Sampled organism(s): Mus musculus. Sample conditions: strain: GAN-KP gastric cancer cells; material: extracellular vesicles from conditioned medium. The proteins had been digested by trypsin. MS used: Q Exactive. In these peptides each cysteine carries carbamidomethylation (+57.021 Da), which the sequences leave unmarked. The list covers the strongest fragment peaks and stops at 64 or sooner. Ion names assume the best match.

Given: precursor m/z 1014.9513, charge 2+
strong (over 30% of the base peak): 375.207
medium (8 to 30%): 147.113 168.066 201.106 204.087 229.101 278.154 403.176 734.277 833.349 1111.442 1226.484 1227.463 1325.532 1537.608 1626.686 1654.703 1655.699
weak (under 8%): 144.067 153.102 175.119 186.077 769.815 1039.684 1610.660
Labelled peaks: 147.113 is y(1) | 278.154 is y(2) | 375.207 is y(3) | 403.176 is b(3) | 734.277 is b(6) | 833.349 is b(7) | 1111.442 is b(9) | 1325.532 is b(11) | 1654.703 is b(14) | 1537.608 is b(13)-18 | 201.106 is internal PM-28 | 229.101 is internal PM | 1655.699 is b(14) M+1
ID: RMDSEDVYDDVETVPMK (confidence 0.99)
Share of listed intensity explained: 69%; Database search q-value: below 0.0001; Protein: Prominin-1 (Prom1, O54990); Protein positions: 823-839; Protein's organism: Mus musculus